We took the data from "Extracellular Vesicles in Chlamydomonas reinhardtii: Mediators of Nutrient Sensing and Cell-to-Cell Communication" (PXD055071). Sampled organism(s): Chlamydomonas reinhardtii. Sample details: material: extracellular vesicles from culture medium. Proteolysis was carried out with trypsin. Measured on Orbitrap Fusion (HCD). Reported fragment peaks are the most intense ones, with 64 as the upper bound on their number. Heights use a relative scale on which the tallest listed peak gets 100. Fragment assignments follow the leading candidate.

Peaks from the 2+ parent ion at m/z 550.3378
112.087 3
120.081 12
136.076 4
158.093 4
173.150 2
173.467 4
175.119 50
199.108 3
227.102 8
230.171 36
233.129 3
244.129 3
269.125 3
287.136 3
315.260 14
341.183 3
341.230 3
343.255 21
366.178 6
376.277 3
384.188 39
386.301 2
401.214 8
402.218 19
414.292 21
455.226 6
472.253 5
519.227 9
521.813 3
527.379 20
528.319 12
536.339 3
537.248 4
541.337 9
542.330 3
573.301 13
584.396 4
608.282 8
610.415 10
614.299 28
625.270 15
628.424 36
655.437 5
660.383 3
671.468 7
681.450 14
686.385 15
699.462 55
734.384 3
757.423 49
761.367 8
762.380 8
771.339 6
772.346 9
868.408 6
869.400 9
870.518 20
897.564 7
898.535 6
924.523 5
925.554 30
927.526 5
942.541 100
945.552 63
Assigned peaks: 112.087 (immonium R-NH3), 158.093 (y1-NH3), 175.119 (y1), 199.108 (int PE-CO), 227.102 (int PE), 230.171 (intact tag), 287.136 (y2-NH3), 315.260 (a1), 343.255 (b1), 384.188 (y3-NH3), 386.301 (a2), 401.214 (y3), 414.292 (b2), 455.226 (y4-NH3), 472.253 (y4), 527.379 (b3), 541.337 (precursor-H2O 2+), 573.301 (y5), 610.415 (b4-H2O), 628.424 (b4), 671.468 (a5), 681.450 (b5-H2O), 686.385 (y6), 699.462 (b5), 757.423 (y7), 897.564 (a7), 925.554 (b7)
What it could be:
1) [TMT6plex]-LALTAPER (almost certain)
Modified residues: a TMT 6/10/11-plex tag on the N-terminus
Precursor mass error: +1.0 ppm
Share of listed intensity explained: 55%
Bond coverage: 6 of 7
Protein's organism: Chlamydomonas reinhardtii
Order not fixed by the main ion series: P6-E7